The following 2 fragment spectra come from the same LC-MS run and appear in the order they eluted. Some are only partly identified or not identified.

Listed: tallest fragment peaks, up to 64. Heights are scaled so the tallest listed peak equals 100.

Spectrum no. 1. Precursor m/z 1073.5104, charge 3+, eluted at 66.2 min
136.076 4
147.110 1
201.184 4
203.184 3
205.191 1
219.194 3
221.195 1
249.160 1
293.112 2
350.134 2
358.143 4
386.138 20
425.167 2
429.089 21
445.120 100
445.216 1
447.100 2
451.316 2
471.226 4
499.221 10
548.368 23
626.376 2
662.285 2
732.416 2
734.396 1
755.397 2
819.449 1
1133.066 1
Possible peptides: unassigned

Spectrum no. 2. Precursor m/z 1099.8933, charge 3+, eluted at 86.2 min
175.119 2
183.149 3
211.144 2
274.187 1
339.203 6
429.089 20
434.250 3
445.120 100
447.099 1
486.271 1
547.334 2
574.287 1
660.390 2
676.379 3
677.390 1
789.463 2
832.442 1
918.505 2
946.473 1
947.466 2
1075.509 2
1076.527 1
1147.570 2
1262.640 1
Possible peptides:
- [iTRAQ8plex]-EIELENDLQPLQFYSVENGDC[Carbamidomethyl]LLVR [0.90]
Chemical formula: C138[13C]7H229N36[15N]O48S
Calculated mass: 3296.6542 Da
Share of listed intensity explained: 17%
What each peak is: 175.119 = y1, 274.187 = y2, 434.250 = b1, 547.334 = b2, 660.390 = y5, 676.379 = b3, 677.390 = b3 isotope, 789.463 = b4, 832.442 = y7, 918.505 = b5, 946.473 = y8, 947.466 = y8 isotope, 1075.509 = y9, 1076.527 = y9 isotope, 1147.570 = b7

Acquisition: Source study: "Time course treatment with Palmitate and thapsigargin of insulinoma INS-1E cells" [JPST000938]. The sample was prepared from Rattus rattus. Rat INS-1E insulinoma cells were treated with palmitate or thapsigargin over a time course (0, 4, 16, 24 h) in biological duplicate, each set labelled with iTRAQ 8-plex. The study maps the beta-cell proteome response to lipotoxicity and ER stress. Sample conditions: material: INS-1E insulinoma cells; strain: INS-1E. Proteins were proteolysed with trypsin. Spectra were acquired by HCD fragmentation; the instrument was LTQ Orbitrap Velos.